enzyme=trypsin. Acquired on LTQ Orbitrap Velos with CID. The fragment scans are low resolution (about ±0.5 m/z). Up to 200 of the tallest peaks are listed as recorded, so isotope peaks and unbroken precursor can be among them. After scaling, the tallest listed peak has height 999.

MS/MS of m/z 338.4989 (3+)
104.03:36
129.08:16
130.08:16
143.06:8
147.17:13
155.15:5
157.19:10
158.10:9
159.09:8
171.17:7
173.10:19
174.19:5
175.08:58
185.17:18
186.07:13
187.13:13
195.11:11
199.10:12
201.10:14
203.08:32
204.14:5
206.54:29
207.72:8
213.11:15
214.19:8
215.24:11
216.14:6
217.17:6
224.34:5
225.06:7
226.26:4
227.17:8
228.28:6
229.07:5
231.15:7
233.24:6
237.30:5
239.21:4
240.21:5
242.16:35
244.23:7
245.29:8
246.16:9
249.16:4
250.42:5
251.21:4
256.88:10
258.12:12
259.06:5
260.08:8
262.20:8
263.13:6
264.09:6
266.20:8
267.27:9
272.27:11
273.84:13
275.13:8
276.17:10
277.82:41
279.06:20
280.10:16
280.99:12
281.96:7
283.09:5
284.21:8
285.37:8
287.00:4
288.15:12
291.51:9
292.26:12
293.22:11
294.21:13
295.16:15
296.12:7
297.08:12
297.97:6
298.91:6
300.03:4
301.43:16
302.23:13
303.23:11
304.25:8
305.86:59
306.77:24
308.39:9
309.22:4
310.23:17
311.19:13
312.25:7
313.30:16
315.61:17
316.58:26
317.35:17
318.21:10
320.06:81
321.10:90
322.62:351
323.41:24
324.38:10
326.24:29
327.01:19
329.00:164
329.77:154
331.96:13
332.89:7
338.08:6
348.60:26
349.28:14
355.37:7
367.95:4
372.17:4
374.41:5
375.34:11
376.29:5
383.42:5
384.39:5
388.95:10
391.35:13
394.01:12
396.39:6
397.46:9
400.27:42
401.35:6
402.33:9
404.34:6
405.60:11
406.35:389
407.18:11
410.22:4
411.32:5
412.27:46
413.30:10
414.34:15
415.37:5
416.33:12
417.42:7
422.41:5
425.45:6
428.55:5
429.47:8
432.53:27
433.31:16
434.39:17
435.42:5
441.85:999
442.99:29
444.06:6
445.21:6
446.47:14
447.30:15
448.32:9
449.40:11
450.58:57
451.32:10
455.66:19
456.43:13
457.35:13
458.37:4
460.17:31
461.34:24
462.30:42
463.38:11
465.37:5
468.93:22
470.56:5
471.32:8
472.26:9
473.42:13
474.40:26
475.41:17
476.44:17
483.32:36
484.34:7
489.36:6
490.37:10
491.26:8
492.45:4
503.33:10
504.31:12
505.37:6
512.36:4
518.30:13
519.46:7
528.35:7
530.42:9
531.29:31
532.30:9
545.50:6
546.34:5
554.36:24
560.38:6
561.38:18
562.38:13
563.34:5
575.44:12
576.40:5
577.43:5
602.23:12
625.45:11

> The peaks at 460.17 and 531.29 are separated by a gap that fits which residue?
The interval measures 71.12 and matches alanine (A), residue mass 71.04.

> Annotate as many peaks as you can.
y4: 412.27
y5: 483.32
y5^2: 242.16
y6: 554.36
y6^2: 277.82
y9^2: 406.35
y10^2: 441.85
b2: 203.08
b5: 460.17
b6: 531.29
a2: 175.08
y4+i: 413.30
y5+i: 484.34
b6+i: 532.30

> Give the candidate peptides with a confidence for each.
MADAAAAAGHK
Est. probability: 0.99

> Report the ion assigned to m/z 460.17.
The peak at m/z 460.17 is the ion b5, which here means the first 5 residues (MADAA), charge 1+.